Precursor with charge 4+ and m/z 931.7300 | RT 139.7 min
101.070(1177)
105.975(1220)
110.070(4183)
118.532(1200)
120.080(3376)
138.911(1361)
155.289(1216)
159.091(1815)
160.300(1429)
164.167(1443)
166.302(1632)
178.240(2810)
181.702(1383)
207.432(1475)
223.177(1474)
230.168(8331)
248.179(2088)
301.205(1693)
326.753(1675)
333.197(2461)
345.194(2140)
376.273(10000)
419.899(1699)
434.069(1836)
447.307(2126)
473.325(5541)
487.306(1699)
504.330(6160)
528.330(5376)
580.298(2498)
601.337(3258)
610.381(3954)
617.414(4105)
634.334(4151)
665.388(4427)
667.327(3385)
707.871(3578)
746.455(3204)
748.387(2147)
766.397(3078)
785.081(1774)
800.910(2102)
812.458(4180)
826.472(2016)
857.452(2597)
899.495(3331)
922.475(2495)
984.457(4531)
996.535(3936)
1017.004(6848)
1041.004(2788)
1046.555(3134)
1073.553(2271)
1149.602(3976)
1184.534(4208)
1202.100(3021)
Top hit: [TMT6plex]-AVQHFPSPPSHWLFGDIQEFQDGQELQK[TMT6plex] (confidence 0.99)
Modified residues: a TMT 6/10/11-plex tag on the N-terminus and a TMT 6/10/11-plex tag on K28 | Molecular formula: C166[13C]8H253N41[15N]2O48 | Explained intensity: 54% | Backbone bonds with an ion: 16 of 27 | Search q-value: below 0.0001 | From protein: Cytochrome P450 family 4 subfamily A member 11 (CYP4A11, A0ABI7ZPL5) | Species: Felis catus | Order not fixed by the main ion series: V2-Q3, P6-S7, P8-H11, F14-D16, Q18-E19, F20-Q21, D22-Q24
Labelled peaks:
- y1, 376.273
- y2, 504.330
- y3, 617.414
- y4, 746.455
- y7, 1046.555
- b1, 301.205
- b3, 528.330
- b4, 665.388
- b4^2, 333.197
- b5, 812.458
- b7, 996.535
- b11^2, 707.871
- b12^2, 800.910
- b13^2, 857.452
- b16^2, 1017.004
- b17^2, 1073.553
- b19^2, 1202.100
- y2-17, 487.306
- b14-17^2, 922.475
- imm(Q), 101.070
- imm(H), 110.070
- imm(F), 120.080
- imm(W), 159.091
- whole tag, 230.168

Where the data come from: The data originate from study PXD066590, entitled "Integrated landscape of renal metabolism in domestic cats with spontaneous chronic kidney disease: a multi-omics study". This one is from Felis catus. Sample details: material: kidney cortex. Proteolysis: trypsin. The instrument in this experiment was Orbitrap Fusion Lumos.